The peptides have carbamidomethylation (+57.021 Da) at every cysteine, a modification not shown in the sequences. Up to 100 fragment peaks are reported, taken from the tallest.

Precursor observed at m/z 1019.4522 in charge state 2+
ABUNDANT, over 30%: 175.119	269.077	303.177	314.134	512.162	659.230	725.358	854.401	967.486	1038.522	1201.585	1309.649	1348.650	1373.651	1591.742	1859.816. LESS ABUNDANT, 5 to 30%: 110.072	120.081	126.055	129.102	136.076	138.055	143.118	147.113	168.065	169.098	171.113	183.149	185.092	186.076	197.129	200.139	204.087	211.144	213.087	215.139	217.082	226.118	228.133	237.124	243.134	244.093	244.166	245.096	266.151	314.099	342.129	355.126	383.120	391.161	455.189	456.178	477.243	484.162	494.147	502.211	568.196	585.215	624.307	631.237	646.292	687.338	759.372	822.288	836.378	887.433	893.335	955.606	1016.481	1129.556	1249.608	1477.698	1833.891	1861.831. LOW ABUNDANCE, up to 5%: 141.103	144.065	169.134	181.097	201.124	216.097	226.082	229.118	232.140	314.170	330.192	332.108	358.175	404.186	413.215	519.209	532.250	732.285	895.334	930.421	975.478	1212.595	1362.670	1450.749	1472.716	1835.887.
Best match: GLDDTYPM(+15.99)LEQLNNDQR, 90%
Mods: oxidation on M8
Monoisotopic mass: 2036.9109 Da
Matched intensity: 20%
Cleavages seen: 11 of 16
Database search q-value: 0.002
Peak assignments:
y1	175.119
y2	303.177
y4	532.250
y5	646.292
y6	759.372
y7	887.433
y8	1016.481
y9	1129.556
y11	1373.651
y11++	687.338
b2	171.113
b5	502.211
y10-CH4SO	1212.595
y11-CH4SO	1309.649
y12-CH4SO	1472.716
a2	143.118
immonium Y	136.076

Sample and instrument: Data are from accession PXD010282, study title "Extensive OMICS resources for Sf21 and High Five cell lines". Species in the dataset: Spodoptera frugiperda and Trichoplusia ni. Experimental condition: strain: Sf21; material: cells; extract: tryptic peptides, high pH reversed-phase prefractionated; method: MaxQuant Andromeda peak list, HCD FTMS. Cleavage enzyme: trypsin. The software merged each recognised isotope cluster into one peak at charge 1.